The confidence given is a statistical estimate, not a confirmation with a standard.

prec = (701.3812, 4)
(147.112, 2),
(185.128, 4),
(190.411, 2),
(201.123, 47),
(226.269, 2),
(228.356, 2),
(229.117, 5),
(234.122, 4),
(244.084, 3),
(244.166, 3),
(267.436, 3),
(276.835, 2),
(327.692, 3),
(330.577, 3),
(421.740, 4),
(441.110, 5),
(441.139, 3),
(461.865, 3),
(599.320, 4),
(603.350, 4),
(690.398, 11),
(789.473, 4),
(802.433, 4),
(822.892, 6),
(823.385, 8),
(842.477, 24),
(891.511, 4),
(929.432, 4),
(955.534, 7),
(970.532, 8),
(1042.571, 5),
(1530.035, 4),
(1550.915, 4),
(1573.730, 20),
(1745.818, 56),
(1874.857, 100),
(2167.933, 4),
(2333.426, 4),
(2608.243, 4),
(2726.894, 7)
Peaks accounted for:
147.112 y1
244.166 y2
603.350 y5
842.477 y8
421.740 y8++
970.532 y10
185.128 b2
Candidate sequences: {"LAEPTVTPVGTTAPAAAAAAAGAPAAPYVPK": "60%"}
Precursor neutral mass: 2801.496 Da

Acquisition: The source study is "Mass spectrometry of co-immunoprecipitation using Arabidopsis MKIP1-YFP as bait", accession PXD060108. The biological source of the sample is Arabidopsis thaliana. Co-immunoprecipitation with anti-YFP beads coupled to shotgun proteomics was used to identify proteins bound to the plastid protein MKIP1 in Arabidopsis lines expressing MKIP1-YFP, with untransformed wild-type (Col-0) plants as controls. Three independent experiments with multiple replicate plants were analysed separately. The proteins were cleaved with trypsin. Acquisition instrument: Q Exactive. Peaks come from MaxQuant's processed lists, in which most multiply charged fragments are given as 1+.